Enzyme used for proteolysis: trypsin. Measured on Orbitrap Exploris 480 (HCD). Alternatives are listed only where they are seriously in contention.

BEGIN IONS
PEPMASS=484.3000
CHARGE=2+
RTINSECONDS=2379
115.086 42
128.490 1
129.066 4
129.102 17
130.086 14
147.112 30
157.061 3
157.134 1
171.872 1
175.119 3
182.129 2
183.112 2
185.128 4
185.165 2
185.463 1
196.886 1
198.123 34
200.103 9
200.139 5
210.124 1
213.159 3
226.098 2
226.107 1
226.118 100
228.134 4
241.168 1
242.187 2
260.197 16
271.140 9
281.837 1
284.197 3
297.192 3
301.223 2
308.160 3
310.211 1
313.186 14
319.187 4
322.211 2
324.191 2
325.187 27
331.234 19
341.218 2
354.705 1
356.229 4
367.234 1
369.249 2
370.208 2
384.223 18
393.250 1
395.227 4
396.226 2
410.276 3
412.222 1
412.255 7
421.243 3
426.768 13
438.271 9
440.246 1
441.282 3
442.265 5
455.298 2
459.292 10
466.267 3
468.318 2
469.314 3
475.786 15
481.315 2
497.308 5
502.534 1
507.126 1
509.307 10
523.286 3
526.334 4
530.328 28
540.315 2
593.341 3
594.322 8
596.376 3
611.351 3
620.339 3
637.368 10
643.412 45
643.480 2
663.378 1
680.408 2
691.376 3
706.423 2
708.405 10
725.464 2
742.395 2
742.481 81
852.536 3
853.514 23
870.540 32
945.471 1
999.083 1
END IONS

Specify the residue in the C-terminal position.
That is lysine (K).

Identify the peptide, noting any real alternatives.
PQVLAQALK [0.99]

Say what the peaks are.
y1-18 at 129.102, y1-17 at 130.086, y1 at 147.112, int LA-28 at 157.134, int LA at 185.128, int VL-28 at 185.165, a2 at 198.123, int AQ at 200.103, int QV-28 at 200.139, int VL at 213.159, b2 at 226.118, int QV at 228.134, y2-18 at 242.187, y2 at 260.197, int AQA at 271.140, int VLA at 284.197, a3 at 297.192, b3-17 at 308.160, int LAQ at 313.186, y6^2+ at 322.211, b3 at 325.187, y3 at 331.234, int QVL at 341.218, int LAQA at 384.223, a4 at 410.276, int QVLA at 412.255, b4-17 at 421.243, b4 at 438.271, y4-18 at 441.282, y4-17 at 442.265, y4 at 459.292, p-17^2+ at 475.786, a5 at 481.315, b5 at 509.307, y5 at 530.328, b6-17 at 620.339, b6 at 637.368, y6 at 643.412, a7 at 680.408, b7-17 at 691.376, b7 at 708.405, y7 at 742.481, y8-17 at 853.514, y8 at 870.540

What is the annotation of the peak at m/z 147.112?
m/z 147.112 corresponds to y1, i.e. the last residue (K), charge 1+.